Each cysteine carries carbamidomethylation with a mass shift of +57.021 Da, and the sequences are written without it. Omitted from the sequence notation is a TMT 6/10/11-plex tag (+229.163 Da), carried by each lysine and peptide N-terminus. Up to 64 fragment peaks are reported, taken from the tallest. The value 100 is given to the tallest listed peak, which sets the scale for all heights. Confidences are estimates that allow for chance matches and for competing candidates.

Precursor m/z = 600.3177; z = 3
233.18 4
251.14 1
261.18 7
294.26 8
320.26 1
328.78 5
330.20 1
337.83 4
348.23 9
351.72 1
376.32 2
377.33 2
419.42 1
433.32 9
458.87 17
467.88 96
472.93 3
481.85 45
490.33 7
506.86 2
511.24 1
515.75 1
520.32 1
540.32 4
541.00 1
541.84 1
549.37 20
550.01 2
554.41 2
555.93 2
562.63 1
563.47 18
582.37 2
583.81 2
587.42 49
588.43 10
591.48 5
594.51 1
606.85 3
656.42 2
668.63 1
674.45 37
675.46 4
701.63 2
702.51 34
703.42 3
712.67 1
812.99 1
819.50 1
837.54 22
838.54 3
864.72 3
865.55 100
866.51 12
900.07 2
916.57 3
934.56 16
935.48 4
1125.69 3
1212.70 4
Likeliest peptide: FPIDYPYSPPAFR (very high)
Mods: only the fixed ones
Elemental formula: C86[13C]4H124N17[15N]O21
Calculated mass: 1797.9293 Da
Precursor error: +1.1 ppm
Share of listed intensity explained: 86%
Source protein: Ubiquitin-conjugating enzyme E2 R1 (CDC34, P49427)
Residues: 64-76
Species: Homo sapiens
Neutral mass: 1797.931 Da
Order not fixed by the main ion series: F1-D4, S8-P9, P10-R13
Interpreted peaks: b5 865.55, y8(2+) 467.88, y5 or b3 587.42, b6(2+) 481.85, y6 674.45, b4 702.51, y7 837.54, y9(2+) 549.37, b7(2+) 563.47, y8-18(2+) 458.87, y8 934.56, b5 M+1 866.51, b5(2+) 433.32, y5(2+) or b3(2+) 294.26, y4 490.33, y6-18(2+) 328.78, y9-18(2+) 540.32, y6(2+) 337.83, y6 M+1 675.46, y8 M+1 935.48, b4 M+1 703.42, b7 1125.69, y8-18 916.57, y7 M+1 838.54, b6-18(2+) 472.93, y3-17 376.32, b7-18(2+) 554.41

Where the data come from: The sample under study is from Homo sapiens. Experimental condition: run type: fraction series; strain: Jurkat; material: cells; health: T-cell acute lymphoblastic leukemia cell line; time: 4 hours; tmt channels: vehicle (DMSO) x3, ALV1 1 µM, ALV2 1 µM; fraction: 12. Protease: trypsin. Spectra were recorded on Orbitrap Fusion Lumos using CID fragmentation. Low-resolution MS/MS; allow 0.5 m/z on fragment masses.